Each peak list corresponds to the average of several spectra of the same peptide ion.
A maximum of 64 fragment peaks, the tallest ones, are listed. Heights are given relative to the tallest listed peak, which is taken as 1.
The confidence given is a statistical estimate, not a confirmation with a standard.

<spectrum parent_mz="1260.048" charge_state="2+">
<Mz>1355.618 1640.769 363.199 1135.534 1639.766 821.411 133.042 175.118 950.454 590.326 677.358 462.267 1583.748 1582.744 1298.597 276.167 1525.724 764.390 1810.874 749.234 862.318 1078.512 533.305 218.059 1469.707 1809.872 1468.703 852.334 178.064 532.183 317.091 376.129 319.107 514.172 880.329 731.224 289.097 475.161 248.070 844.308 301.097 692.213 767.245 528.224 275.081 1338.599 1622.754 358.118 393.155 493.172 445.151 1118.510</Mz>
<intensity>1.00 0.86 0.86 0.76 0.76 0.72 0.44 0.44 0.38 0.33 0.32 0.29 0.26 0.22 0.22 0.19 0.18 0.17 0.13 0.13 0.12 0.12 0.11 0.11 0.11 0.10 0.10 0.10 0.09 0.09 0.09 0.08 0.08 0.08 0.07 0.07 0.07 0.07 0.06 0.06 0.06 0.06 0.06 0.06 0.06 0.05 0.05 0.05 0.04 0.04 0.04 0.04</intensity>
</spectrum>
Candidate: SSC(+57.02)GTGC(+57.02)GIGGGIGYGQEGSSGAVSTR
Posterior probability: 0.99
PTMs: carbamidomethylation on C3 and carbamidomethylation on C7; Calculated monoisotopic mass: 2518.0813 Da; Share of listed intensity explained: 95%; Order taken from the database: S1-T5, G6-C7
Explained peaks: 1355.618 [y14] | 1640.769 [y18 M+1] | 363.199 [y3] | 1135.534 [y12] | 1639.766 [y18] | 821.411 [y9] | 133.042 [imm(C(cam))] | 175.118 [y1] | 950.454 [y10] | 590.326 [y6] | 677.358 [y7] | 462.267 [y4] | 1583.748 [y17 M+1] | 1582.744 [y17] | 1298.597 [y13] | 276.167 [y2] | 1525.724 [y16] | 764.390 [y8] | 1810.874 [y20 M+1] | 749.234 [b8-H2O] | 862.318 [b9-H2O] | 1078.512 [y11] | 533.305 [y5] | 218.059 [internal C(+57.02)G] | 1469.707 [y15 M+1] | 1809.872 [y20] | 1468.703 [y15] | 852.334 [a9] | 532.183 [b6-H2O] | 317.091 [b3-H2O] | 376.129 [internal C(+57.02)GTG] | 319.107 [internal C(+57.02)GT] | 880.329 [b9] | 475.161 [b5-H2O] | 248.070 [internal SC(+57.02)] | 301.097 [internal C(+57.02)GT-H2O] | 692.213 [b7-H2O] | 767.245 [b8] | 275.081 [internal GC(+57.02)G] | 1338.599 [y14-NH3] | 1622.754 [y18-NH3] | 493.172 [b5] | 1118.510 [y12-NH3]

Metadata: Sample organism: Homo sapiens. Fragmentation | HCD.